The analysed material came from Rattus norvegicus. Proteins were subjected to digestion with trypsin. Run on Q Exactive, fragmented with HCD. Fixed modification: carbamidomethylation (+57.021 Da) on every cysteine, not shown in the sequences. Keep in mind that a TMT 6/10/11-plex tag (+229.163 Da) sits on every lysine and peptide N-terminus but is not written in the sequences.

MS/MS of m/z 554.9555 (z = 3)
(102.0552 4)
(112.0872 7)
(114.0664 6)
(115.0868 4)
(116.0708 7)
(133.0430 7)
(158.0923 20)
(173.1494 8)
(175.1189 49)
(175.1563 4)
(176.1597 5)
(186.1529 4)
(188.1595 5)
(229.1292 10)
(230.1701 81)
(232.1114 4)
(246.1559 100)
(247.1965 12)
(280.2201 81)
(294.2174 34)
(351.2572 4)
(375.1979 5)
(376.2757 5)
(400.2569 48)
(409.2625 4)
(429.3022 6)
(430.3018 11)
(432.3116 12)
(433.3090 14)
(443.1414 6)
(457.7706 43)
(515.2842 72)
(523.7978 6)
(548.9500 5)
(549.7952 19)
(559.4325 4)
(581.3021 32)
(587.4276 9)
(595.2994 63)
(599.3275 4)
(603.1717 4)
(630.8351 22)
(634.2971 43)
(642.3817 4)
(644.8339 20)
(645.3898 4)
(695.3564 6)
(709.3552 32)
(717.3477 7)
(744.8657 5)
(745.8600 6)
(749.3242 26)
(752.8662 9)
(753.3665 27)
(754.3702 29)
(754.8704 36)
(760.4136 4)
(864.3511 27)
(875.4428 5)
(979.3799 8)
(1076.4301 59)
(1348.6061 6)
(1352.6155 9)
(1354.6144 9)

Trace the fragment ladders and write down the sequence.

Precursor at m/z 554.9555 and 3+, hence neutral mass 1661.845 Da.

The y ladder begins at 19.018 (water plus a proton) and is read from the C-terminus:
y1 175.1189: +156.1011 = R
y2 246.1559: +71.0370 = A
y3 375.1979: +129.0420 = E
y5 634.2971: +259.0992 = a gap that may be C(+57.02) + V, or M + Q (this step gives no order)
y6 749.3242: +115.0271 = D
y7 864.3511: +115.0269 = D
y8 979.3799: +115.0288 = D
y9 1076.4301: +97.0502 = P
Final y -> MH+: 586.42 = K(+229.16) with the terminal +229.16

So far the sequence reads KPDDD<259.0992>EAR, with masses in place of the unread parts.

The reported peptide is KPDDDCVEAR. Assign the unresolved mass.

259.0992: C(cam)V, 259.099 by calculation
Whole peptide: calculated 1661.845 Da, measured 1661.845.

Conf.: 0.99
Explained peaks:
mz,ion
175.1189,y1
246.1559,y2
375.1979,y3
634.2971,y5
749.3242,y6
864.3511,y7
979.3799,y8
1076.4301,y9
587.4276,b1
294.2174,b1^2+
400.2569,b3^2+
457.7706,b4^2+
515.2842,b5^2+
595.2994,b6^2+
644.8339,b7^2+
709.3552,b8^2+
158.0923,y1-NH3
229.1292,y2-NH3
559.4325,a1
548.9500,p-H2O^3+
443.1414,int. PDDD
603.1717,int. PDDDC
102.0552,imm(E)
112.0872,imm(R-NH3)
133.0430,imm(C(cam))
230.1701,tag ion